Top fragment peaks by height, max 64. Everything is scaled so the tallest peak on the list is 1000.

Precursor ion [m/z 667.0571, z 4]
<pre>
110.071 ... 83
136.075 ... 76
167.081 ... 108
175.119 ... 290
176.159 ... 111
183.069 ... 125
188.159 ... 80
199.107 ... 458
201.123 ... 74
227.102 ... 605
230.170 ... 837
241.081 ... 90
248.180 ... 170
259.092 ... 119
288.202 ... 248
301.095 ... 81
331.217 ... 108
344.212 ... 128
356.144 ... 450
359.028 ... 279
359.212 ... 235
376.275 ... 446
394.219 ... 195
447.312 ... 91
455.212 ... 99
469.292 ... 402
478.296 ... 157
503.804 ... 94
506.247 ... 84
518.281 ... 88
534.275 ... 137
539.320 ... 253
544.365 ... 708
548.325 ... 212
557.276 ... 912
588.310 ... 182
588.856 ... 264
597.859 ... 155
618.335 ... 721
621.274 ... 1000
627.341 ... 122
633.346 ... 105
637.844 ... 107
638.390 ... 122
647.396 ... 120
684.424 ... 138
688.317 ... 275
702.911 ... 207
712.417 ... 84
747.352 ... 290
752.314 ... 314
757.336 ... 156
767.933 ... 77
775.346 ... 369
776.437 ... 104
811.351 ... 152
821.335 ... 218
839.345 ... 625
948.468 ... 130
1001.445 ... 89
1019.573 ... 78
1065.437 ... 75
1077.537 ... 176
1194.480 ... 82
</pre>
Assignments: 376.275 -> y1, 447.312 -> y2, 544.365 -> y3, 518.281 -> y7(2+), 359.212 -> b1, 506.247 -> b2, 621.274 -> b3, 752.314 -> b4, 839.345 -> b5, 1065.437 -> b7, 1194.480 -> b8, 684.424 -> y5-98, 469.292 -> y7-98(2+), 588.310 -> y9-98(2+), 637.844 -> y10-98(2+), 557.276 -> b3-64, 688.317 -> b4-64, 775.346 -> b5-64, 821.335 -> b5-18, 1001.445 -> b7-64, 331.217 -> a1, 811.351 -> a5, 356.144 -> internal PEE, 455.212 -> internal PEEV, 230.170 -> tag ion
Assignment: [TMT6plex]-EM[Oxidation]DMSPEEVVAS[Phospho]PRAS[Phospho]PAK[TMT6plex]
Estimated confidence: 0.98
Modifications: a TMT 6/10/11-plex tag on the N-terminus, oxidation on M2, phosphorylation on S12, phosphorylation on S16 and a TMT 6/10/11-plex tag on K19
Monoisotopic mass: 2664.1983 Da
Mass error: +0.4 ppm
Intensity explained: 53%
Cleavages seen: 11 of 18
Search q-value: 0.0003
Protein: E3 ubiquitin-protein ligase TRIM32 (TRIM32, Q13049)
Species: Homo sapiens
Neutral mass: 2664.199 Da

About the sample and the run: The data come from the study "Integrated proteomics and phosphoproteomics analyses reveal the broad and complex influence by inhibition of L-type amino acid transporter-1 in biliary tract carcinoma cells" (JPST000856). Organism(s): Homo sapiens. Sample conditions: strain: KKU-100; material: biliary tract cancer cells; extract: IMAC phosphopeptide enrichment. The protease used was trypsin. Measured on Q Exactive.